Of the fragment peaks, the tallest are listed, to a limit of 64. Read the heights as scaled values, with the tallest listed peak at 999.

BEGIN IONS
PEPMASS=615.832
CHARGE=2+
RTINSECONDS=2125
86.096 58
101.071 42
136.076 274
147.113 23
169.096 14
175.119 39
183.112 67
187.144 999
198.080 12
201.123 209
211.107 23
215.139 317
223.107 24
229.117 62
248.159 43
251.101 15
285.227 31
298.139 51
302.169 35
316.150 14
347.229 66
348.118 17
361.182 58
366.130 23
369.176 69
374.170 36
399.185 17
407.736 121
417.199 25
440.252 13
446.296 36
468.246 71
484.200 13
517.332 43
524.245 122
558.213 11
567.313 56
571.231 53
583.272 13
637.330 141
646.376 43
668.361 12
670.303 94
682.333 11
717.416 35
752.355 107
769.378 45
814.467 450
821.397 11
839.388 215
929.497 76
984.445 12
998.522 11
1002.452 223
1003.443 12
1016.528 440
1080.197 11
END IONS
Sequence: TLSDPAEAVVTK
Confidence: firm
Modified residues: none; Calculated mass: 1229.6503 Da; Matched intensity: 66%; Bonds covered: 10 of 11; Observed mass: 1229.649 Da; Order taken from the database: T1-L2
Assigned peaks:
m/z 147.113: y1
m/z 248.159: y2
m/z 347.229: y3
m/z 446.296: y4
m/z 517.332: y5
m/z 646.376: y6
m/z 717.416: y7
m/z 814.467: y8
m/z 407.736: y8++
m/z 929.497: y9
m/z 1016.528: y10
m/z 215.139: b2
m/z 302.169: b3
m/z 417.199: b4
m/z 998.522: y10-H2O
m/z 399.185: b4-H2O
m/z 187.144: a2
m/z 169.096: internal-PA
m/z 183.112: internal-LS-H2O
m/z 201.123: internal-LS
m/z 298.139: internal-PAE
m/z 316.150: internal-LSD
m/z 369.176: internal-PAEA
m/z 468.246: internal-PAEAV
m/z 567.313: internal-PAEAVV
m/z 86.096: L/I immonium
Probable co-eluting peptide: EVYSDLYGER (2+), giving y1 175.119, b2 229.117, y3 361.182, y4 524.245, y5 637.330, y6 752.355, y7 839.388, y8 1002.452

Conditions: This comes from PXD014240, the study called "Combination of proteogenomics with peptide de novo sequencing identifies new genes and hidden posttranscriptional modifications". Organism: Sordaria macrospora. Experimental condition: strain: R19027 (wild type); genotype: wild type; genome: PRJNA391581; material: mycelium; time: 7 days; medium: BMM liquid medium; method: trypsin digestion, pH 8. Digestion was done with trypsin.